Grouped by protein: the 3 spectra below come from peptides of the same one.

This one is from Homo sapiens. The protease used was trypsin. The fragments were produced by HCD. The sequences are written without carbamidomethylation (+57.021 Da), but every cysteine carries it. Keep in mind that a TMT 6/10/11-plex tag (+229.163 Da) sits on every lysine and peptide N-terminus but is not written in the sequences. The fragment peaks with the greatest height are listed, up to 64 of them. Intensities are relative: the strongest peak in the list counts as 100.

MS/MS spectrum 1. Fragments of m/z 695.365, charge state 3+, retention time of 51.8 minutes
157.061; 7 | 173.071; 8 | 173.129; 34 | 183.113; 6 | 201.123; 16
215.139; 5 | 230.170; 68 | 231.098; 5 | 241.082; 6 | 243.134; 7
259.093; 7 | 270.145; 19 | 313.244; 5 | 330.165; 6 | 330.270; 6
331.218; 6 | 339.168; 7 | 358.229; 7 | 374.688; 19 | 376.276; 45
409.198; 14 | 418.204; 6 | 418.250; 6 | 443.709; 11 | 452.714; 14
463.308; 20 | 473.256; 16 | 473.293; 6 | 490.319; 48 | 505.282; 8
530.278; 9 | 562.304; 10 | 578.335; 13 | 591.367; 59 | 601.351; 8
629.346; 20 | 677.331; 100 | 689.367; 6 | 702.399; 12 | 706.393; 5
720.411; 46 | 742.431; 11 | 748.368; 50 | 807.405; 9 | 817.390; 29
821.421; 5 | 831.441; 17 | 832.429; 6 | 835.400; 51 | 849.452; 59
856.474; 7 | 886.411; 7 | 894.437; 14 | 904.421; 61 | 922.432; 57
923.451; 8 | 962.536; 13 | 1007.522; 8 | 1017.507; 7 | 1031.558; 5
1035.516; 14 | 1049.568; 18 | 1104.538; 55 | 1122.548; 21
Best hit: TSSGDASSLSIEETNK, probability 99%
Marked peaks: int. SL-CO at 173.129; int. SL-H2O at 183.113; int. SL at 201.123; int. IE-CO at 215.139; cleaved tag at 230.170; int. ET at 231.098; int. EE-H2O at 241.082; int. IE at 243.134; int. EE at 259.093; int. SIE at 330.165; b1 at 331.218; y1 at 376.276; b2 at 418.250; y6-NH3++ at 473.256; y2-NH3 at 473.293; y2 at 490.319; b3 at 505.282; b4 at 562.304; y3 at 591.367; b5 at 677.331; parent-H2O+++ at 689.367; y4-H2O at 702.399; y4 at 720.411; b6 at 748.368; a7 at 807.405; b7-H2O at 817.390; y5-H2O at 831.441; y5-NH3 at 832.429; b7 at 835.400; y5 at 849.452; a8 at 894.437; b8-H2O at 904.421; b8 at 922.432; y6 at 962.536; a9 at 1007.522; b9-H2O at 1017.507; y7-H2O at 1031.558; b9 at 1035.516; y7 at 1049.568; b10-H2O at 1104.538; b10 at 1122.548

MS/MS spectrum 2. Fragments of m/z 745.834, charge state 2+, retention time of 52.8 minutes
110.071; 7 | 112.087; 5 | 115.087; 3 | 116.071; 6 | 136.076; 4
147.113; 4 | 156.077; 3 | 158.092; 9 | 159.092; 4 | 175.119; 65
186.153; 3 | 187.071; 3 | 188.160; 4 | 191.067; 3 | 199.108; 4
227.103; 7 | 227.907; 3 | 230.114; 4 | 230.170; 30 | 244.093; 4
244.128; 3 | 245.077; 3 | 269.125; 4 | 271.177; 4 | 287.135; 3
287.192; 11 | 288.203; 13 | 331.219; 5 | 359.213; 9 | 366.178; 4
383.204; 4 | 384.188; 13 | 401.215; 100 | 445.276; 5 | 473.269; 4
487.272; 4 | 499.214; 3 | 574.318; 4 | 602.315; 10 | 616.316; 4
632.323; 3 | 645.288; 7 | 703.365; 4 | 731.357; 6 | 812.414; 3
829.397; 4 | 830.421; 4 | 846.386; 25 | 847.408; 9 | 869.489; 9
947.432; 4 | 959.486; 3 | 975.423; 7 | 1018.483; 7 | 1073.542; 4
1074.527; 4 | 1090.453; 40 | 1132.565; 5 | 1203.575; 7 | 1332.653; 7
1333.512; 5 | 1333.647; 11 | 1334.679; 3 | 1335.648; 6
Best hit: GWEEDEDPER, probability 99%
Marked peaks: imm R-NH3 at 112.087; y1-NH3 at 158.092; imm W at 159.092; y1 at 175.119; int. PE-CO at 199.108; int. PE at 227.103; cleaved tag at 230.170; int. ED at 245.077; y2-NH3 at 287.135; b1 at 287.192; y3-H2O at 383.204; y3-NH3 at 384.188; y3 at 401.215; a2 at 445.276; b2 at 473.269; y4-NH3 at 499.214; a3 at 574.318; b3 at 602.315; y5 at 645.288; a4 at 703.365; b4 at 731.357; b5 at 846.386; a6 at 947.432; b6 at 975.423; b7 at 1090.453

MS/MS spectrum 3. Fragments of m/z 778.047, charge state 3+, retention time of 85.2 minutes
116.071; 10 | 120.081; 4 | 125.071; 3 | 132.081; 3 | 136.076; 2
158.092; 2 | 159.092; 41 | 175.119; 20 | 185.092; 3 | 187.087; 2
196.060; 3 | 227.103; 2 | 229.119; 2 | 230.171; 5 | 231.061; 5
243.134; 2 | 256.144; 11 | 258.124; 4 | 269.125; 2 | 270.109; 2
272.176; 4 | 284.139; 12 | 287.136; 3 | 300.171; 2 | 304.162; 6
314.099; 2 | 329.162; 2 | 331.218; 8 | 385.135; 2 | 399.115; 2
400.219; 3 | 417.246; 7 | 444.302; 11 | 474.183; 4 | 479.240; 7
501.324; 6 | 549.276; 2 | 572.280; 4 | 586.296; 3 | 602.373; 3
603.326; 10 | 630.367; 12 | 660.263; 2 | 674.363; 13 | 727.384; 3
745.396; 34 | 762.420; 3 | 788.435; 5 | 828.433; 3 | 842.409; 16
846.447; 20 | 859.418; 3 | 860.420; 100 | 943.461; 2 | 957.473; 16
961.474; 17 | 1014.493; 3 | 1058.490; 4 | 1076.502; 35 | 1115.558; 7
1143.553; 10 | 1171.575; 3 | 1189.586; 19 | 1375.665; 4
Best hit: TLGEDDPWLDDTAAWIER, probability 99%
Marked peaks: y1-NH3 at 158.092; imm W at 159.092; y1 at 175.119; int. LD at 229.119; cleaved tag at 230.171; int. DD at 231.061; int. IE at 243.134; int. PW-CO at 256.144; int. AW at 258.124; int. WL-CO at 272.176; int. PW at 284.139; y2-NH3 at 287.136; int. WL at 300.171; y2 at 304.162; int. AAW at 329.162; b1 at 331.218; y3-NH3 at 400.219; y3 at 417.246; b2 at 444.302; b3 at 501.324; y4-NH3 at 586.296; a4 at 602.373; y4 at 603.326; b4 at 630.367; y5 at 674.363; b5-H2O at 727.384; b5 at 745.396; y7-H2O at 828.433; b6-H2O at 842.409; y7 at 846.447; b6 at 860.420; y8-H2O at 943.461; b7 at 957.473; y8 at 961.474; y9-H2O at 1058.490; y9 at 1076.502; a8 at 1115.558; b8 at 1143.553; y10-H2O at 1171.575; y10 at 1189.586; y11 at 1375.665

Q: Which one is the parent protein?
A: U4/U6.U5 tri-snRNP-associated protein 1 (SART1, O43290).

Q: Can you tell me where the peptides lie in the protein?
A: TSSGDASSLSIEETNK (110-125), TLGEDDPWLDDTAAWIER (189-206), GWEEDEDPER (538-547).

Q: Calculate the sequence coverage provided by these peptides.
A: 44 of the 800 residues, or 6%.